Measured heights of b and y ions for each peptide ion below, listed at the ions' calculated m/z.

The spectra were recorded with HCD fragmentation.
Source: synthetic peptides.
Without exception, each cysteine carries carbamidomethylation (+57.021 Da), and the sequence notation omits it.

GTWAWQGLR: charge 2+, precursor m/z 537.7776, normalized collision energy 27
916.479, 27% y_7+ | 730.399, 80% y_6+ | 659.362, 100% y_5+ | 602.272, 3% b_5+
473.283, 33% y_4+ | 458.743, 28% y_7++ | 416.193, 14% b_4+ | 345.224, 26% y_3+
345.156, 17% b_3+ | 330.185, 3% y_5++ | 288.203, 3% y_2+ | 175.119, 8% y_1+
159.076, 10% b_2+

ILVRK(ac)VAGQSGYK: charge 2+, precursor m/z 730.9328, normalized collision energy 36
1314.753, 30% b_12+ | 1151.690, 79% b_11+ | 1094.668, 14% b_10+ | 1007.636, 61% b_9+
879.577, 49% b_8+ | 822.556, 60% b_7+ | 751.519, 46% b_6+ | 710.347, 32% y_7+
674.391, 13% y_12++ | 652.450, 14% b_5+ | 639.310, 15% y_6+ | 482.345, 11% b_4+
454.230, 57% y_4+ | 367.198, 40% y_3+ | 310.176, 43% y_2+ | 227.175, 18% b_2+
147.113, 100% y_1+

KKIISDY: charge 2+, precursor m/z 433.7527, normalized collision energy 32
738.403, 8% y_6+ | 685.424, 18% b_6+ | 570.397, 9% b_5+ | 483.365, 12% b_4+
384.140, 5% y_3+ | 370.281, 19% b_3+ | 297.108, 32% y_2+ | 257.197, 14% b_2+
182.081, 100% y_1+

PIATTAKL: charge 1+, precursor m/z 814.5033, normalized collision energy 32
717.451, 16% y_7+ | 683.409, 57% b_7+ | 604.366, 53% y_6+ | 555.314, 58% b_6+
533.329, 51% y_5+ | 484.277, 45% b_5+ | 432.282, 31% y_4+ | 383.229, 62% b_4+
331.234, 20% y_3+ | 282.181, 100% b_3+ | 260.197, 40% y_2+ | 211.144, 61% b_2+

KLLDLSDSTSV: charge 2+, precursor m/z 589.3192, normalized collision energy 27
1060.552, 45% b_10+ | 973.520, 66% b_9+ | 936.452, 2% y_9+ | 872.472, 30% b_8+
785.440, 32% b_7+ | 670.413, 13% b_6+ | 595.257, 5% y_6+ | 583.381, 25% b_5+
508.225, 2% y_5+ | 470.297, 14% b_4+ | 436.740, 6% b_8++ | 393.224, 2% b_7++
355.270, 11% b_3+ | 306.166, 7% y_3+ | 242.186, 5% b_2+ | 205.118, 100% y_2+
118.086, 35% y_1+

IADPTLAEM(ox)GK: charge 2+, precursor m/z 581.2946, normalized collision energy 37
1048.498, 10% y_10+ | 977.461, 19% y_9+ | 862.434, 72% y_8+ | 765.381, 51% y_7+
664.333, 67% y_6+ | 551.249, 100% y_5+ | 498.256, 18% b_5+ | 480.212, 38% y_4+
431.721, 47% y_8++ | 397.208, 4% b_4+ | 351.170, 56% y_3+ | 332.670, 4% y_6++
300.155, 42% b_3+ | 204.134, 16% y_2+ | 185.128, 80% b_2+ | 147.113, 7% y_1+

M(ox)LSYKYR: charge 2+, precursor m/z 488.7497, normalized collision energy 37
829.457, 16% y_6+ | 716.373, 100% y_5+ | 629.341, 36% y_4+ | 466.277, 20% y_3+
415.232, 4% y_6++ | 358.690, 11% y_5++ | 348.159, 2% b_3+ | 338.182, 20% y_2+
315.174, 5% y_4++ | 261.127, 13% b_2+ | 175.119, 33% y_1+

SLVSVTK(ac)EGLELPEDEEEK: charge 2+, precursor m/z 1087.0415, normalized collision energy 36
1416.638, 3% y_12+ | 1287.595, 12% y_11+ | 1230.574, 5% y_10+ | 1117.490, 7% y_9+
988.447, 20% y_8+ | 875.363, 100% y_7+ | 778.310, 3% y_6+ | 649.268, 19% y_5+
534.241, 15% y_4+ | 405.198, 7% y_3+ | 387.224, 4% b_4+ | 300.192, 12% b_3+
276.155, 6% y_2+ | 201.123, 43% b_2+ | 147.113, 6% y_1+